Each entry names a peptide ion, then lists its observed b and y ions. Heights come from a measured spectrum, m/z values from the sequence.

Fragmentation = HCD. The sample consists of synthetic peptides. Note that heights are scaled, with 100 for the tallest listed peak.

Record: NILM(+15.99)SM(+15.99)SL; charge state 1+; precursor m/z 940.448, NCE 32
  228.134   93 "b2"
  341.218   100 "b3"
  366.169   26 "y3"
  453.201   50 "y4"
  488.254   55 "b4"
  575.286   29 "b5"
  600.237   37 "y5"
  713.321   24 "y6"

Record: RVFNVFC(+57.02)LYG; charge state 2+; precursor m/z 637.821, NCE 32
  239.103   64 "y2"
  256.177   1 "b2"
  308.682   8 "b5++"
  352.187   4 "y3"
  382.216   16 "b6++"
  403.245   4 "b3"
  462.231   4 "b7++"
  512.217   2 "y4"
  517.288   23 "b4"
  616.357   76 "b5"
  763.425   69 "b6"
  923.456   85 "b7"
  1036.540   100 "b8"

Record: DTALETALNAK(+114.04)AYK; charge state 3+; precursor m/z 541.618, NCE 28
  147.113   21 "y1"
  217.082   63 "b2"
  288.119   28 "b3"
  310.176   22 "y2"
  347.698   5 "y5++"
  381.213   31 "y3"
  401.203   10 "b4"
  404.719   10 "y6++"
  461.261   16 "y7++"
  496.780   10 "y8++"
  530.246   5 "b5"
  547.304   35 "y9++"
  611.825   43 "y10++"
  623.351   37 "y4"
  631.293   5 "b6"
  668.367   43 "y11++"
  694.388   48 "y5"
  702.330   9 "b7"
  703.886   56 "y12++"
  808.431   100 "y6"
  815.415   2 "b8"
  921.515   56 "y7"
  992.552   31 "y8"
  1093.600   37 "y9"
  1222.643   13 "y10"

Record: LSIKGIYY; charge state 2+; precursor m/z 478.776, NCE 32
  182.081   100 "y1"
  201.123   19 "b2"
  345.145   25 "y2"
  388.239   2 "b7++"
  442.302   5 "b4"
  499.324   40 "b5"
  612.408   35 "b6"
  643.345   19 "y5"
  756.429   14 "y6"
  775.471   14 "b7"
  843.461   19 "y7"

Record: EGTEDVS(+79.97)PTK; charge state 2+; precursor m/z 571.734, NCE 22
  147.113   14 "y1"
  187.071   6 "b2"
  248.160   3 "y2"
  288.119   6 "b3"
  345.213   27 "y3"
  417.162   5 "b4"
  428.178   7 "y7++"
  478.702   20 "y8++"
  507.213   4 "y9++"
  512.212   100 "y4"
  532.189   5 "b5"
  611.280   40 "y5"
  631.257   4 "b6"
  726.307   70 "y6"
  855.350   24 "y7"
  956.397   11 "y8"
  1013.419   6 "y9"

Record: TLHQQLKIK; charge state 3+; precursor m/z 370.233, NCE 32
  147.113   100 "y1"
  194.650   1 "y3++"
  215.139   14 "b2"
  240.632   2 "b4++"
  251.192   1 "y4++"
  260.197   66 "y2"
  352.198   27 "b3"
  361.203   1 "b6++"
  388.292   31 "y3"
  447.780   56 "y7++"
  501.376   14 "y4"
  504.322   7 "y8++"
  608.315   10 "b5"
  629.434   8 "y5"
  721.399   2 "b6"
  757.493   13 "y6"

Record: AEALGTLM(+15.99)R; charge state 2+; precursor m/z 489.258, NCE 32
  175.119   7 "y1"
  201.087   100 "b2"
  272.124   66 "b3"
  322.154   3 "y2"
  353.699   3 "y6++"
  435.238   6 "y3"
  536.286   11 "y4"
  593.308   98 "y5"
  706.392   34 "y6"
  777.429   48 "y7"

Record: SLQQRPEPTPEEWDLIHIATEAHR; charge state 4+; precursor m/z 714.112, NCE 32
  175.119   26 "y1"
  201.123   42 "b2"
  307.174   4 "b5++"
  312.178   4 "y2"
  329.182   9 "b3"
  383.215   20 "y3"
  420.222   7 "b7++"
  467.746   49 "y8++"
  468.749   13 "b8++"
  512.258   11 "y4"
  519.272   16 "b9++"
  524.288   9 "y9++"
  567.799   3 "b10++"
  580.830   18 "y10++"
  606.304   63 "y15+++"
  613.305   36 "y5"
  638.344   16 "y11++"
  672.338   3 "y17+++"
  684.342   95 "y6"
  686.341   10 "b17+++"
  731.383   32 "y12++"
  781.397   3 "b20+++"
  795.905   30 "y13++"
  797.426   63 "y7"
  799.736   5 "y20+++"
  839.437   49 "b7"
  842.423   29 "y21+++"
  847.394   4 "b14++"
  860.426   25 "y14++"
  885.109   49 "y22+++"
  908.952   100 "y15++"
  934.485   76 "y8"
  936.490   11 "b8"
  959.476   5 "y16++"
  960.479   5 "b16++"
  1008.003   10 "y17++"
  1037.537   39 "b9"
  1047.569   19 "y9"
  1160.653   9 "y10"
  1263.633   2 "b11"
  1275.680   7 "y11"
  1461.760   3 "y12"
  1719.845   3 "y14"

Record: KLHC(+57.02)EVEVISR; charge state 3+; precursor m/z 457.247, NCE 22
  175.119   5 "y1"
  188.121   5 "y3++"
  237.655   11 "y4++"
  242.186   3 "b2"
  262.151   26 "y2"
  270.142   3 "b4++"
  302.177   3 "y5++"
  334.663   28 "b5++"
  351.711   5 "y6++"
  375.235   63 "y3"
  379.245   9 "b3"
  384.197   89 "b6++"
  448.718   100 "b7++"
  474.303   72 "y4"
  496.247   13 "y8++"
  498.253   38 "b8++"
  539.276   2 "b4"
  554.795   4 "b9++"
  564.777   11 "y9++"
  603.346   83 "y5"
  621.319   7 "y10++"
  668.318   14 "b5"
  702.414   14 "y6"
  767.387   13 "b6"
  831.457   2 "y7"
  896.429   16 "b7"
  995.498   4 "b8"

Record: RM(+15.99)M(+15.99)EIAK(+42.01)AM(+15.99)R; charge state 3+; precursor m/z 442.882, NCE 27
  175.119   8 "y1"
  197.099   1 "y3++"
  226.093   13 "b3++"
  282.152   14 "y4++"
  290.615   58 "b4++"
  304.144   7 "b2"
  317.671   21 "y5++"
  322.154   8 "y2"
  347.157   7 "b5++"
  374.213   5 "y6++"
  382.675   3 "b6++"
  393.191   54 "y3"
  451.179   19 "b3"
  467.728   3 "b7++"
  563.297   61 "y4"
  580.222   95 "b4"
  634.334   100 "y5"
  693.306   25 "b5"
  747.418   5 "y6"
  764.343   10 "b6"

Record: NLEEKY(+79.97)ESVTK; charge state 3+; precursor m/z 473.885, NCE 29
  147.113   100 "y1"
  228.134   25 "b2"
  248.160   72 "y2"
  347.229   10 "y3"
  434.261   24 "y4"
  467.718   31 "y7++"
  532.239   54 "y8++"
  563.304   7 "y5"
  596.760   64 "y9++"
  653.302   39 "y10++"
  806.333   27 "y6"

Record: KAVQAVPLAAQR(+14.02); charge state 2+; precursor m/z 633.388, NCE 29
  189.135   5 "y1"
  200.139   5 "b2"
  299.208   10 "b3"
  427.266   2 "b4"
  498.303   9 "b5"
  533.822   2 "y10++"
  597.372   29 "b6"
  669.404   100 "y6"
  768.473   25 "y7"
  839.510   33 "y8"
  967.568   34 "y9"
  1066.637   13 "y10"
  1077.641   2 "b11"
  1137.674   17 "y11"

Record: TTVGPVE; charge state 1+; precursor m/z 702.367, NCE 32
  148.060   4 "y1"
  203.103   13 "b2"
  247.129   18 "y2"
  344.182   92 "y3"
  359.193   5 "b4"
  401.203   100 "y4"
  500.271   21 "y5"
  555.314   3 "b6"

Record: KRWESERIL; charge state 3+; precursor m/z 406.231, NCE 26
  132.102   15 "y1"
  236.145   2 "b3++"
  245.186   2 "y2"
  285.203   3 "b2"
  300.666   7 "b4++"
  309.184   5 "y5++"
  344.182   3 "b5++"
  401.287   22 "y3"
  466.745   3 "y7++"
  486.754   14 "b7++"
  530.330   38 "y4"
  543.296   4 "b8++"
  544.796   100 "y8++"
  600.325   7 "b4"
  617.362   90 "y5"
  746.404   13 "y6"
  932.484   5 "y7"